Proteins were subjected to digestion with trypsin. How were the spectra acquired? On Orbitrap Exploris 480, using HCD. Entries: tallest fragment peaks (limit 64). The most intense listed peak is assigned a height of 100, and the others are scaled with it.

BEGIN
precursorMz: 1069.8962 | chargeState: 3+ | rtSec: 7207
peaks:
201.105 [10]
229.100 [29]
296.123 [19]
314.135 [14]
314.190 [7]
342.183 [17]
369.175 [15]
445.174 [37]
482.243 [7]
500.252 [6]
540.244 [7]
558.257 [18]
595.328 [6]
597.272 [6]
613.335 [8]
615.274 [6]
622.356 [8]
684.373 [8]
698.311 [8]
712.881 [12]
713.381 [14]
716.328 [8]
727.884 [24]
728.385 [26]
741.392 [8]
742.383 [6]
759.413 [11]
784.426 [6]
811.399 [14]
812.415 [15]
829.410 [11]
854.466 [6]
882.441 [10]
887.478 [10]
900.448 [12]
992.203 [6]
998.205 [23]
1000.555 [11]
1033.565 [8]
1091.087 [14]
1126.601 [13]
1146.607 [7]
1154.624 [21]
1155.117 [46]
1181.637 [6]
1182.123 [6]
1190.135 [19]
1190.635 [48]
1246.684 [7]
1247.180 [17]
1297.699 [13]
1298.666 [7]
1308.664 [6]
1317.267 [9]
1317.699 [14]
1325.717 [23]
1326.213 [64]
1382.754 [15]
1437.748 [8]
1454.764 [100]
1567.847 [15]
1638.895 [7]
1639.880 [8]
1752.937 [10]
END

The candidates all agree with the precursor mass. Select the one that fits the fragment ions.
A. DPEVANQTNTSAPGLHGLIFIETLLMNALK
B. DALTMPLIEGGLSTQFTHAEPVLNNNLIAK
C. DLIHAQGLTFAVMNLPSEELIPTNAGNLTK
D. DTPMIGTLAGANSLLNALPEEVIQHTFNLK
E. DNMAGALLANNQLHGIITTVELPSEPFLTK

Result: D, DTPMIGTLAGANSLLNALPEEVIQHTFNLK. Matched ions (b and y): 0 for A, 3 for B, 0 for C, 22 for D and 0 for E.

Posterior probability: 99%
What each peak is: y5 at 622.36, y6 at 759.41, y7 at 887.48, y8 at 1000.56, y12 at 1454.76, y12(2+) at 727.88, y13 at 1567.85, y13(2+) at 784.43, y14 at 1638.90, y15 at 1752.94, y18(2+) at 1033.57, y21(2+) at 1154.62, y22(2+) at 1190.14, y23(2+) at 1246.68, y25(2+) at 1325.72, b3 at 314.14, b4 at 445.17, b5 at 558.26, b6 at 615.27, b7 at 716.33, b8 at 829.41, b9 at 900.45, y6-17 at 742.38, b3-18 at 296.12, b5-18 at 540.24, b6-18 at 597.27, b7-18 at 698.31, b8-18 at 811.40, b9-18 at 882.44, b15-18 at 1437.75, int. PM-28 at 201.11, int. PM at 229.10, int. PMI at 342.18, int. PMIGT at 500.25, int. PMIGTL at 613.34, y12(2+) iso1 at 728.39, y21(2+) iso1 at 1155.12, y22(2+) iso1 at 1190.64, y23(2+) iso1 at 1247.18, y25(2+) iso1 at 1326.21